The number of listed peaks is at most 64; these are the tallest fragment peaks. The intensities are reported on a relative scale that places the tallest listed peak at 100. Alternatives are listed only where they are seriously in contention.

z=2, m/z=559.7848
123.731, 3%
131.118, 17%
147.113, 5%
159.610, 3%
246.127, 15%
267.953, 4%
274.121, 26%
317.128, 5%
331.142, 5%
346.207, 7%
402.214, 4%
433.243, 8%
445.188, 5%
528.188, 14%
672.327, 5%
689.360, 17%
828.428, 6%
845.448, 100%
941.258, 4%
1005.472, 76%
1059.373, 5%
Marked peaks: 147.113 -> y1; 346.207 -> y3; 433.243 -> y4; 689.360 -> y6; 845.448 -> y8; 1005.472 -> y9; 274.121 -> b2; 331.142 -> b3; 672.327 -> y6-NH3; 828.428 -> y8-NH3; 246.127 -> a2; 317.128 -> C[Carbamidomethyl]GV internal; 445.188 -> C[Carbamidomethyl]GVQ internal
Proposed peptide: IC[Carbamidomethyl]GVQQSAQK - very strong, 99%
Mods: carbamidomethylation on C2
Chemical formula: C45H79N15O16S
Monoisotopic mass: 1117.5550 Da
Precursor mass error: +0.0 ppm
Matched intensity: 84%
Backbone bonds with an ion: 7 of 9
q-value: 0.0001
From protein: Ubiquitin domain-containing protein UBFD1-like (LOC113501051, A0A7E5WAV7)
Residues: 100-109
Neutral mass: 1117.555 Da

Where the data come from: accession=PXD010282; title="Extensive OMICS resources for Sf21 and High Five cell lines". Species listed for the study: Spodoptera frugiperda and Trichoplusia ni. Sample details: strain: High Five; material: cells; extract: tryptic peptides, high pH reversed-phase prefractionated; method: MaxQuant Andromeda peak list, HCD FTMS. Digestion enzyme: trypsin. Fragment peaks have been charge-reduced to 1+ wherever their charge could be determined.